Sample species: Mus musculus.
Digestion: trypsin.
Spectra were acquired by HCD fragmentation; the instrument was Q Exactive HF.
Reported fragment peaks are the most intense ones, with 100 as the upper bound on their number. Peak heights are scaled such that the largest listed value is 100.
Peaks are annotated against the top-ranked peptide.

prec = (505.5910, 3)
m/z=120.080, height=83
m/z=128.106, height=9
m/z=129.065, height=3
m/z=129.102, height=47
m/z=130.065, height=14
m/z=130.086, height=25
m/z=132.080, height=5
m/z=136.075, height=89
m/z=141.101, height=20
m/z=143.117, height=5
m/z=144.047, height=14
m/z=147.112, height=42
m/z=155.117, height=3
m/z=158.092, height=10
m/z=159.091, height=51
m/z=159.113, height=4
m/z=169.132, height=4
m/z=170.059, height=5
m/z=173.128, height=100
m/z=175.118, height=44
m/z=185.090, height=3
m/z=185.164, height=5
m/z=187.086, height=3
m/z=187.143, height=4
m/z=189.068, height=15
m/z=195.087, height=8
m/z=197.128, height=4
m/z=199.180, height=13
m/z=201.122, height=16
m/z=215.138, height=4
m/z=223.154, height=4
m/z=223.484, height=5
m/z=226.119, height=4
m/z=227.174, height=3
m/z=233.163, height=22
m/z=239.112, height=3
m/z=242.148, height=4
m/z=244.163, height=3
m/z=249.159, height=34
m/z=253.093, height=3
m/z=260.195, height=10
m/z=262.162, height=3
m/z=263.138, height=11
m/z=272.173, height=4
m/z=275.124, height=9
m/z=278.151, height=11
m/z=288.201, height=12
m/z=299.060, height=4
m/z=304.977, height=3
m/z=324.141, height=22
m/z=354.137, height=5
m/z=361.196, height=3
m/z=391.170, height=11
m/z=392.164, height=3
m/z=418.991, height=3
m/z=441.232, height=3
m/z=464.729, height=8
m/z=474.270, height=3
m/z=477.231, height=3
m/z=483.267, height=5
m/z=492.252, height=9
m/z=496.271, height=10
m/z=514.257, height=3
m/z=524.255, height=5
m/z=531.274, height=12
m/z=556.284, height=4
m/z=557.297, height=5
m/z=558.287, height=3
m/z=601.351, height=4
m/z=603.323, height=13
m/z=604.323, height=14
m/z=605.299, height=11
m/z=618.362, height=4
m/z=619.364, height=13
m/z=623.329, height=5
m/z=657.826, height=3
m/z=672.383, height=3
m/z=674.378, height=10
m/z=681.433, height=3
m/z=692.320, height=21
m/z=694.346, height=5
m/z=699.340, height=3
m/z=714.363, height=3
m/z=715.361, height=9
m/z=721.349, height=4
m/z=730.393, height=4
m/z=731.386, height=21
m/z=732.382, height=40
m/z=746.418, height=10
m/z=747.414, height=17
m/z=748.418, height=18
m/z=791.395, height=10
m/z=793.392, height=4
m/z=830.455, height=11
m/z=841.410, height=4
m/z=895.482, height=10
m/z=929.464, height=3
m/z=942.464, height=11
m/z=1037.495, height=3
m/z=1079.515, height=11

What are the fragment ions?
y1 +K 147.112
y2 +M 278.151
y5 +PTE 605.299
y6 +S 692.320
y7 +V 791.395
y8 2+ +H 464.729
y11 2+ +SLW 657.826
b2 +TV 201.122
y1-H2O 129.102
y1-NH3 130.086
a2 173.128
int. SLWH 524.255
immonium W 159.091

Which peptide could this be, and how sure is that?
TVSLWHVSPTEMK (high, 99%)

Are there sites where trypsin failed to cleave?
None present.